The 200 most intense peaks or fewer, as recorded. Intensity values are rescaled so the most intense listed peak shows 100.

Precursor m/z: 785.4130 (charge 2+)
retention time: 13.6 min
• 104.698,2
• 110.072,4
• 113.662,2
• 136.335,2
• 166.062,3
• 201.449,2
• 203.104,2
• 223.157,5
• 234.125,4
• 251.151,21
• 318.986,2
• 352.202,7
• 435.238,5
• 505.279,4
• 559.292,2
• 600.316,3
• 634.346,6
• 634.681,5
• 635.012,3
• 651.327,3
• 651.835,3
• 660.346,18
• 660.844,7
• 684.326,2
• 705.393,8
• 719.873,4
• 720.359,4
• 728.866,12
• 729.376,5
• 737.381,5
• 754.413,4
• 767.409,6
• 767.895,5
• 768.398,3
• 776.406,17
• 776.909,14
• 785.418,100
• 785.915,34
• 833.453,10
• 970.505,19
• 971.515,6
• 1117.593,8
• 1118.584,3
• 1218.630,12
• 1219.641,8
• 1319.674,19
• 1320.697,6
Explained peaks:
505.279 → y5+
705.393 → y7+
833.453 → y8+
970.505 → y9+
1117.593 → y10+
559.292 → y10++
1218.630 → y11+
1319.674 → y12+
660.346 → y12++
728.866 → y13++
251.151 → b2+
352.202 → b3+
600.316 → b5+
737.381 → b6+
651.327 → y12-H2O++
719.873 → y13-H2O++
720.359 → y13-NH3++
435.238 → b4-H2O+
1320.697 → b12-H2O+
223.157 → a2+
776.406 → p-H2O++
785.418 → p++
203.104 → internal-TT
110.072 → H immonium
651.835 → y12-H2O++ iso1
660.844 → y12++ iso1
776.909 → p-H2O++ iso1
785.915 → p++ iso1
971.515 → y9+ iso1
1219.641 → y11+ iso1
Assignment: LHTTFHQTVTATGR
Estimated confidence: very strong
Monoisotopic mass: 1568.8059 Da; Measured neutral mass: 1568.811 Da; Order not shown by the fragments: T8-V9, T10-R14

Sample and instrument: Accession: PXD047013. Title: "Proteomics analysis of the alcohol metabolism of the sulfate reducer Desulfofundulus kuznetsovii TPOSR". Origin (species): Desulfofundulus sp. TPOSR. Conditions of this sample: strain: TPOSR (DSM 110707); genome: GCF_011393055.1; material: cells; treatment: lactate (20 mM) as electron donor; time: mid-exponential phase. Enzymatic digestion was performed using trypsin. Acquisition details: instrument Orbitrap Exploris 480, fragmentation HCD.